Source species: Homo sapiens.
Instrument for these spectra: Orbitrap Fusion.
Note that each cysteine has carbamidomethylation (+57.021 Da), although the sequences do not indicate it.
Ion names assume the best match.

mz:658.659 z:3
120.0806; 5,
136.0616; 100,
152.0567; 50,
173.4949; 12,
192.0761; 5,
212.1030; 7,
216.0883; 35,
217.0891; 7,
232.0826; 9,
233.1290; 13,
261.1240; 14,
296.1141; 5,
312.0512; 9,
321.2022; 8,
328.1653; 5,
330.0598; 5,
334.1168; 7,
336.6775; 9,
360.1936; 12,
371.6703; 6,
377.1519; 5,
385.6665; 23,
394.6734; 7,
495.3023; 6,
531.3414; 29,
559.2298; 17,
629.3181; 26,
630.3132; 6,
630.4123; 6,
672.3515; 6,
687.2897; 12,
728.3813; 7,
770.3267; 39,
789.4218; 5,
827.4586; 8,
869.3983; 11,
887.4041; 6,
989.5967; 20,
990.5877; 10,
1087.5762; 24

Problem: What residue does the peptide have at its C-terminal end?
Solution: K, lysine.

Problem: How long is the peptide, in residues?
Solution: It contains 16 residues.

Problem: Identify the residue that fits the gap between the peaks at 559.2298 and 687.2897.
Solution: Subtraction gives 128.0599, which matches the residue mass of glutamine (Q) (128.0586).

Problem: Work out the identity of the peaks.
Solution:
- b3++, 216.09
- internal PY-CO, 233.13
- internal PY, 261.12
- y3-H3PO4, 321.20
- b2, 334.12
- internal VPY, 360.19
- b6-H2O++, 385.67
- b6++, 394.67
- y9-H3PO4++, 495.30
- y5-H3PO4, 531.34
- b4, 559.23
- y5, 629.32
- y5 13C, 630.31
- y6-H3PO4, 630.41
- b5, 687.29
- y6, 728.38
- b6-H2O, 770.33
- b7-H3PO4, 789.42
- y7, 827.46
- b7-H2O, 869.40
- b7, 887.40
- y9-H3PO4, 989.60
- y9-H3PO4 13C, 990.59
- y9, 1087.58

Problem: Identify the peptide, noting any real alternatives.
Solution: R(+10.01)S(+79.97)PQQTVPYVVPLS(+79.97)PK(+8.01)
ID confidence: 99%

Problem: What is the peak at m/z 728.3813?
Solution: m/z 728.3813: y6, the last 6 residues (VPLSPK), charge 1+.

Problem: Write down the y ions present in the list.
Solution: y5, y6, y7 and y9.

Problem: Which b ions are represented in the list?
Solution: b2, b3, b4, b5, b6 and b7.